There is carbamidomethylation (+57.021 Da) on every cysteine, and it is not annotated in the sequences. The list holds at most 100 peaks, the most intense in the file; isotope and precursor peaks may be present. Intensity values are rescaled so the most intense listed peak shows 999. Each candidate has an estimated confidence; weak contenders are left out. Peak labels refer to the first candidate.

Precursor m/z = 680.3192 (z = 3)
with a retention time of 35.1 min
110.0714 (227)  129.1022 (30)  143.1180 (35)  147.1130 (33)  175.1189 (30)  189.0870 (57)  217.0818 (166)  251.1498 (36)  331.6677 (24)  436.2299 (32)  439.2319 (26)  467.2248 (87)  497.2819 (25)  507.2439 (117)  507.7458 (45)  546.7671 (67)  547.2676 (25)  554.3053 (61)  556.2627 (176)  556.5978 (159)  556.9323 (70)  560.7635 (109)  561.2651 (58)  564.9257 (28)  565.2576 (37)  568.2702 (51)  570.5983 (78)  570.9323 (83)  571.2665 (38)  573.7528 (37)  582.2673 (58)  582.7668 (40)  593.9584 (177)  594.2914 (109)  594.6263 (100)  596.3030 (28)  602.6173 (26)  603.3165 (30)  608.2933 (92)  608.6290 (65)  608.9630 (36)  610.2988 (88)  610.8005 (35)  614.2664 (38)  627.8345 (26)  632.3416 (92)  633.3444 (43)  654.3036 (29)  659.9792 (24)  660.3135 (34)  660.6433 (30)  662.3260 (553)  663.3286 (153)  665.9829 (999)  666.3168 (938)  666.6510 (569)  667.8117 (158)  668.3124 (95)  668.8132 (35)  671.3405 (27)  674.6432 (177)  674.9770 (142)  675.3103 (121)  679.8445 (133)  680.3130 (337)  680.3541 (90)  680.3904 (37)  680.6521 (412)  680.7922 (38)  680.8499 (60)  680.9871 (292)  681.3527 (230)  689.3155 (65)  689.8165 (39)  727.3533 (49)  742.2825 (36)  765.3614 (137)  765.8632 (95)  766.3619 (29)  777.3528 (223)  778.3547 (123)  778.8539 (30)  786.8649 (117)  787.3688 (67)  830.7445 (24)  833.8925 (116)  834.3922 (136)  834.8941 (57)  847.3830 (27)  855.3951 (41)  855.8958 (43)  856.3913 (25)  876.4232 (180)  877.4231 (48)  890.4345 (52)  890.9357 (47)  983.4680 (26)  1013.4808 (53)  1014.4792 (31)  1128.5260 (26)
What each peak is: 175.1189 y1+ +R; 436.2299 y3+ +NF; 662.3260 y5+ +PE; 331.6677 y5++; 777.3528 y6+ +D; 876.4232 y7+ +V; 1013.4808 y8+ +H; 507.2439 y8++; 786.8649 y12++; 855.3951 y13++ +H; 570.5983 y13+++; 608.2933 y14+++ +L; 217.0818 b2+ +SE; 467.2248 b4+ +LH; 742.2825 b6+ +CD; 582.2673 b9++ +K[+43.0058]LH; 689.3155 b11++ +VD; 573.7528 b9-NH3++; 189.0870 a2+; 439.2319 a4+; 674.6432 parent-NH3+++; 110.0714 immonium H; 507.7458 y8++ iso1; 570.9323 y13+++ iso1; 571.2665 y13+++ iso2; 582.7668 b9++ iso1; 608.6290 y14+++ iso1; 608.9630 y14+++ iso2; 663.3286 y5+ iso1; 674.9770 parent-NH3+++ iso1; 675.3103 parent-NH3+++ iso2; 689.8165 b11++ iso1; 778.3547 y6+ iso1; 787.3688 y12++ iso1; 855.8958 y13++ iso1; 856.3913 y13++ iso2; 877.4231 y7+ iso1; 1014.4792 y8+ iso1
Likeliest peptide: SELHCDK[+43.0058]LHVDPENFR - 85%; else [+43.0058]-SELHCDKLHVDPENFR - 15%
The peaks do not settle the modification site.
Molecular formula: C86H131N27O29S
Mass error: +1.5 ppm
Explained intensity: 33%
Bonds covered: 10 of 15
Observed mass: 2037.936 Da
Order not fixed by the main ion series: S1-E2, C5-D6, K7-L8, P12-E13, N14-F15

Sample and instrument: Species sampled: Homo sapiens. The sample: clinical group: histologically normal; time: adult; material: lung; extract: basic reversed-phase peptide fractionation; method: basic reversed-phase fractionation, LTQ Orbitrap Velos; fraction: 15. Spectra were acquired by HCD fragmentation.